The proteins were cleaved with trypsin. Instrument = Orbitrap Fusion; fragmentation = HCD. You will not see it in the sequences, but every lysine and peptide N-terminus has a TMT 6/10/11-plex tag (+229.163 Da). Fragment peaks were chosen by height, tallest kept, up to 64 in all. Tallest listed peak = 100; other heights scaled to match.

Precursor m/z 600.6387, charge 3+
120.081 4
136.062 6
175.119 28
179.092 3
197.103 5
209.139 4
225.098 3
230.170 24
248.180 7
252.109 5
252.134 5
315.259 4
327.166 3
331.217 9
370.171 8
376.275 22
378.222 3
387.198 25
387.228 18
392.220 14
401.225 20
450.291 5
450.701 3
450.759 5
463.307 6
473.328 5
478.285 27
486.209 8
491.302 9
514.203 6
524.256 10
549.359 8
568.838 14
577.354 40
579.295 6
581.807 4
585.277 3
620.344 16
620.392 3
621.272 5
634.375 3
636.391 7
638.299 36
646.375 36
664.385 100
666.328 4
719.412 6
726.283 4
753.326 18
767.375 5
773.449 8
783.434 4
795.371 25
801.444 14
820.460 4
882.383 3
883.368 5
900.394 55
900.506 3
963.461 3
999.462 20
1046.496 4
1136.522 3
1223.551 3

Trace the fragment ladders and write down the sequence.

The precursor ion at m/z 600.6387 carries charge 3+, so its neutral mass is 1798.894 Da.

y-ion series, C-terminus onward, starting at 19.018 (water plus a proton):
y1 175.119: +156.101 = R
y3 387.198: +212.079 = tentatively D + P, order unknown
y4 524.256: +137.058 = H
y5 638.299: +114.043 = N
y6 753.326: +115.027 = D
y7 900.394: +147.068 = F
y8 999.462: +99.068 = V
y9 1136.522: +137.060 = H
y10 1223.551: +87.029 = S
MH+ minus the last y ion: 576.35 = a gap of unknown composition

From a start of one proton (1.007), the b ions read from the N-terminal end:
b1 331.217: +330.210 = T with the terminal +229.16
b2 478.285: +147.068 = F
b3 577.354: +99.069 = V
b4 664.385: +87.031 = S
b5 801.444: +137.059 = H
b6 900.506: +99.062 = V

The steps fix TFVSHVFDNH[212.079 Da]R, where a mass stands for residues that they leave open.

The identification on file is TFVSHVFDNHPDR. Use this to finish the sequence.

PD weighs 212.080, for the gap of 212.079.
Its calculated mass is 1798.895 Da, and the precursor gives 1798.894.

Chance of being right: 0.99
Peak assignments: 120.081 -> immonium F | 175.119 -> y1 | 197.103 -> internal SH-CO | 225.098 -> internal SH | 230.170 -> tag ion | 252.109 -> internal NH | 331.217 -> b1 | 370.171 -> y3-NH3 | 387.198 -> y3 | 392.220 -> b5-H2O 2+ | 401.225 -> b5 2+ | 450.291 -> a2 | 450.701 -> y7 2+ | 450.759 -> b6 2+ | 478.285 -> b2 | 514.203 -> internal FDNH | 524.256 -> y4 | 549.359 -> a3 | 577.354 -> b3 | 581.807 -> b8 2+ | 621.272 -> y5-NH3 | 636.391 -> a4 | 638.299 -> y5 | 646.375 -> b4-H2O | 664.385 -> b4 | 753.326 -> y6 | 773.449 -> a5 | 783.434 -> b5-H2O | 801.444 -> b5 | 882.383 -> y7-H2O | 883.368 -> y7-NH3 | 900.394 -> y7 | 900.506 -> b6 | 999.462 -> y8 | 1136.522 -> y9 | 1223.551 -> y10